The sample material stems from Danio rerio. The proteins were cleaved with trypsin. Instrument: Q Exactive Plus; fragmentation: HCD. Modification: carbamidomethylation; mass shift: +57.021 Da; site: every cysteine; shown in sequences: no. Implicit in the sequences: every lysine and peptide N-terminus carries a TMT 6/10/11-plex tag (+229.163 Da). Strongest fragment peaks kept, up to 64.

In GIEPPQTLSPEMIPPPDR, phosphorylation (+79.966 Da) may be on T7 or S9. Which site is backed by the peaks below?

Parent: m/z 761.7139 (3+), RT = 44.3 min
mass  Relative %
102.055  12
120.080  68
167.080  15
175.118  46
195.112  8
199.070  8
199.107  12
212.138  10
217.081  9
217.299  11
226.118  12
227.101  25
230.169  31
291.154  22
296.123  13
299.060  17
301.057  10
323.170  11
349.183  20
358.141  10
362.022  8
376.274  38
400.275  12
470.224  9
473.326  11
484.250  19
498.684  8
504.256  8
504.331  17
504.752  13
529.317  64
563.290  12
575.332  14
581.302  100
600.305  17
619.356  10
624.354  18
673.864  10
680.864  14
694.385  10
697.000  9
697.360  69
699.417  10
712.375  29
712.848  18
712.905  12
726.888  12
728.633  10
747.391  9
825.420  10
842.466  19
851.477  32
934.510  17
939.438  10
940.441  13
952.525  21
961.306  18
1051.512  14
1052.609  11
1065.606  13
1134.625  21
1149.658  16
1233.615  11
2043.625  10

For b7+ at 952.525 and b8+ at 1065.606, S9 gives a match and placement on T7 gives none. The modification resides on S9; written in full, GIEPPQTLS[+79.9663]PEMIPPPDR.

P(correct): 0.99
Peak assignments:
| m/z | ion |
|---|---|
| 102.055 | immonium E |
| 175.118 | y1+ |
| 230.169 | tag ion |
| 291.154 | y5++ |
| 323.170 | int(PPQ) |
| 358.141 | int(PEM) |
| 400.275 | b2+ |
| 484.250 | y4+ |
| 529.317 | b3+ |
| 563.290 | y5-H2O+ |
| 581.302 | y5+ |
| 694.385 | y6+ |
| 825.420 | y7+ |
| 851.477 | b6+ |
| 934.510 | b7-H2O+ |
| 952.525 | b7+ |
| 1051.512 | y9+ |
| 1065.606 | b8+ |
| 1134.625 | b9-H3PO4+ |
| 1233.615 | y11-H3PO4+ |